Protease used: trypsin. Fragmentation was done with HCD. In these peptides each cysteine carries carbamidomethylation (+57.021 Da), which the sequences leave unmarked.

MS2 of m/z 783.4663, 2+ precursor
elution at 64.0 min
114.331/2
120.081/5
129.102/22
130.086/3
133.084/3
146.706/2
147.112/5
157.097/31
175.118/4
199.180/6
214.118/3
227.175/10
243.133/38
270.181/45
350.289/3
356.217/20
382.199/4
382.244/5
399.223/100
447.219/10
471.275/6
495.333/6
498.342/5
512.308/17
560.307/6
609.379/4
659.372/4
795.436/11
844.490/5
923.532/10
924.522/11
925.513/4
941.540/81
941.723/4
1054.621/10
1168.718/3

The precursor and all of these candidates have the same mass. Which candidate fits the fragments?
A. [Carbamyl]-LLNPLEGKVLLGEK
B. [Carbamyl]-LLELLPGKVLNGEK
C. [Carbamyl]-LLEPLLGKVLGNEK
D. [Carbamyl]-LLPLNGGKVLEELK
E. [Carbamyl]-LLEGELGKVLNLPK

Select B ([Carbamyl]-LLELLPGKVLNGEK). Match counts for b and y ions: 3 for A, 12 for B, 8 for C, 3 for D and 4 for E.

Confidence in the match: 0.99
Ion assignments:
129.10,a1+
130.09,y1-NH3+
147.11,y1+
157.10,b1+
199.18,LL-CO internal
227.18,LL internal
243.13,LE internal
270.18,b2+
356.22,LEL internal
382.24,PGKV internal
399.22,b3+
447.22,y4+
471.28,y9++
512.31,b4+
560.31,y5+
659.37,y6+
844.49,y8+
923.53,y9-H2O+
924.52,y9-NH3+
941.54,y9+
1054.62,y10+